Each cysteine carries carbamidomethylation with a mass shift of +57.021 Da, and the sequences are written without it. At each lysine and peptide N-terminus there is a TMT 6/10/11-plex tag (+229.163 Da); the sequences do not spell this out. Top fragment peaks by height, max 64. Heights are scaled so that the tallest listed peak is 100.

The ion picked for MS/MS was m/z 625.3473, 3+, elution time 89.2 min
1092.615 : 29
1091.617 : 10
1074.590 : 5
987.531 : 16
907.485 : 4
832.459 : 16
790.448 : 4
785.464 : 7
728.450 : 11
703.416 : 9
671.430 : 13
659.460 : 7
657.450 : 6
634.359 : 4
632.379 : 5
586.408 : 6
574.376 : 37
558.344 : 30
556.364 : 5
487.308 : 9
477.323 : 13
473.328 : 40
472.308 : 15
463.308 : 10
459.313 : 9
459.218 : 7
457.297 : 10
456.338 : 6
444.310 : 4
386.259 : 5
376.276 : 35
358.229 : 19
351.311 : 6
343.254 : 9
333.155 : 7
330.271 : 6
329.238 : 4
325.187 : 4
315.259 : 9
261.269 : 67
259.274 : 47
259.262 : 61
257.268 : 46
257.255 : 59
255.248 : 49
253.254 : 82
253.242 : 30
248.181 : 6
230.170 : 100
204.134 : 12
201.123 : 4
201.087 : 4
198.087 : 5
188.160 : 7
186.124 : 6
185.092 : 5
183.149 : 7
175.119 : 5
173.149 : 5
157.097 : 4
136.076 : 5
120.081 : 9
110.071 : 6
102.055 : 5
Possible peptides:
  QVTIGGSDPSEPTK	confident, 99%
Modifications: only the fixed ones
Elemental formula: C75[13C]8H138N18[15N]2O28
Monoisotopic mass: 1873.0199 Da
Error: +0.1 ppm
Bond coverage: 12 of 13
Protein's organism: Mytilus galloprovincialis
Peak identities:
* 102.055 = E immonium
* 230.170 = cleaved tag
* 358.229 = b1
* 376.276 = y1
* 457.297 = b2
* 459.313 = y2-H2O
* 477.323 = y2
* 556.364 = y3-H2O
* 558.344 = b3
* 574.376 = y3
* 671.430 = b4
* 703.416 = y4
* 728.450 = b5
* 785.464 = b6
* 790.448 = y5
* 987.531 = b8

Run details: Biological source: Mytilus galloprovincialis. Protein extraction, acetone precipitation, TCEP reduction, iodoacetamide alkylation, trypsin digestion, TMT10plex labelling, multiplexing and pre-fractionation into 8 fractions; LC-ESI-MS/MS on an LTQ Orbitrap Elite. Sample details: material: oocytes; multiplexed conditions: seawater control, DMSO 1.5 M, ethylene glycol 1.5 M, each cryoprotectant with flash freezing or monitored slow freezing; fraction: 3. Digested with trypsin. Instrument for these spectra: LTQ Orbitrap Elite.